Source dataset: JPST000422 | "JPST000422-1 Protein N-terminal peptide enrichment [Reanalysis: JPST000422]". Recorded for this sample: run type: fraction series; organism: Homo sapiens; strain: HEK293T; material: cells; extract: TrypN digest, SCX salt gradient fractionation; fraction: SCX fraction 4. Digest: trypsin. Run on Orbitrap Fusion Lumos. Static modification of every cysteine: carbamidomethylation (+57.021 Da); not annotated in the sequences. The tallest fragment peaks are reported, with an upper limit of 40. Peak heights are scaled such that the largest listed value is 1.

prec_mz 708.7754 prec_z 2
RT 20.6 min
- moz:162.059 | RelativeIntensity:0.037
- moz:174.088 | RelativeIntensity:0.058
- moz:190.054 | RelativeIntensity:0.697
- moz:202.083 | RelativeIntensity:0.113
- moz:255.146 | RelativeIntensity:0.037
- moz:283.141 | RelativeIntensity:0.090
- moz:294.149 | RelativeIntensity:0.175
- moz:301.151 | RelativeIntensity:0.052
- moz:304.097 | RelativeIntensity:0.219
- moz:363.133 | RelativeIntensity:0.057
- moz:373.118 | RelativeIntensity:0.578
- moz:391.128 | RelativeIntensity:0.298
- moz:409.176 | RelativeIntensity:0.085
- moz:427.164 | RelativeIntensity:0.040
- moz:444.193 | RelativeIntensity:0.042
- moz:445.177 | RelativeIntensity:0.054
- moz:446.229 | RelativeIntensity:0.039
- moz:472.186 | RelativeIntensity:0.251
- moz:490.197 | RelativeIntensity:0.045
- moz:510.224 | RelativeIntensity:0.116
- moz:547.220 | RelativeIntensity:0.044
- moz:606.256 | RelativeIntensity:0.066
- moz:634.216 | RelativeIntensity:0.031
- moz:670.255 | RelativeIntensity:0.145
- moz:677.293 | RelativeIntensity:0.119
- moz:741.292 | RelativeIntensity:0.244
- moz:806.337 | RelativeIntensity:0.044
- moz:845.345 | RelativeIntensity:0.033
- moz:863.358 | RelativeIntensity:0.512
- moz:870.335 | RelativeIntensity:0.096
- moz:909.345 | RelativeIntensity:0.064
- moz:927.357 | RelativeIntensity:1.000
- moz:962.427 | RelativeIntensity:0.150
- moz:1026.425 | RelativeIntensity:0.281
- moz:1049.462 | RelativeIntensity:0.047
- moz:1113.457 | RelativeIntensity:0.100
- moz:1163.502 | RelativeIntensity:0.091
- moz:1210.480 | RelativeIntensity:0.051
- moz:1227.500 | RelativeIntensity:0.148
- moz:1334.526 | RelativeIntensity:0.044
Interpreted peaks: {"y2 +M[Oxidation]K": 294.15, "y3 +D": 409.18, "y4 +T": 510.22, "y5 +C": 670.26, "y6 +A": 741.29, "y7 +E": 870.34, "y8 +G": 927.36, "y9 +V": 1026.43, "y10 +S": 1113.46, "y11 +N": 1227.50, "b1 +[Acetyl]-M[Oxidation]": 190.05, "b2 +N": 304.10, "b3 +S": 391.13, "b4 +V": 490.20, "b5 +G": 547.22, "y4-CH4SO": 446.23, "y5-CH4SO": 606.26, "y6-CH4SO": 677.29, "y7-CH4SO": 806.34, "y8-CH4SO": 863.36, "y8-H2O": 909.35, "y9-CH4SO": 962.43, "y10-CH4SO": 1049.46, "y11-CH4SO": 1163.50, "y11-NH3": 1210.48, "b3-H2O": 373.12, "b4-H2O": 472.19, "a1": 162.06, "a3": 363.13, "internal-NS-CO": 174.09, "internal-NS": 202.08, "internal-NSV-H2O": 283.14, "internal-NSV": 301.15}
Peptide: [Acetyl]-M[Oxidation]NSVGEACTDM[Oxidation]K
Match confidence: very high, 99%
Could also be: none found
Formula: C53H89N15O24S3
Monoisotopic mass: 1415.5367 Da
Neutral mass: 1415.536 Da